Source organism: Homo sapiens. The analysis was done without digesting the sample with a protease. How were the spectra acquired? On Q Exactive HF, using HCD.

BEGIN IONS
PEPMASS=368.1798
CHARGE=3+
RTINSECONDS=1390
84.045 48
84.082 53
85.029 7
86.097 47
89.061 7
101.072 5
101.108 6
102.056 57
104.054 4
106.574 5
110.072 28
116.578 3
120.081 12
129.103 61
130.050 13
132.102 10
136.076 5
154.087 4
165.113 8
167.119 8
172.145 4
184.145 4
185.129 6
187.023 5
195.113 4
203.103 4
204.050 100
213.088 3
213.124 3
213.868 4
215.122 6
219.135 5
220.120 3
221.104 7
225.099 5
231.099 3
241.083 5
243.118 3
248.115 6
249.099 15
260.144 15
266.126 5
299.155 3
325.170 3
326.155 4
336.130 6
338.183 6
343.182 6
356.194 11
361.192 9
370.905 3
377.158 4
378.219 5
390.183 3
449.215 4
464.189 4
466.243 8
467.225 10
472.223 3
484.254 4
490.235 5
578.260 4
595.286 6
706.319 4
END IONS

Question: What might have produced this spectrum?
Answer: KMTEEQHSL, firm, 99%

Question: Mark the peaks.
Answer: imm E at 102.06, imm K-NH3 at 84.08, imm E-H2O at 84.05, imm L/I at 86.10, imm H at 110.07, b2 at 260.14, y3 at 356.19, y1 at 132.10, y4-NH3 at 467.23, b3 at 361.19, y4-H2O at 466.24, b3-H2O at 343.18, a1 at 101.11, y3-H2O at 338.18, y5-H2O at 595.29, b4 at 490.24, imm Q at 101.07, y2 at 219.14, imm M at 104.05, y4 at 484.25, b4-H2O at 472.22, b2-NH3 at 243.12

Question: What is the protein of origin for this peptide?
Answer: Intraflagellar transport protein 74 homolog (IFT74, Q96LB3), residues 462 to 470.

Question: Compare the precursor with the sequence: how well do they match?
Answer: We calculate m/z 368.1781, so the error is +4.6 ppm.

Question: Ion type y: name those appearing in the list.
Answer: y1, y2, y3 and y4.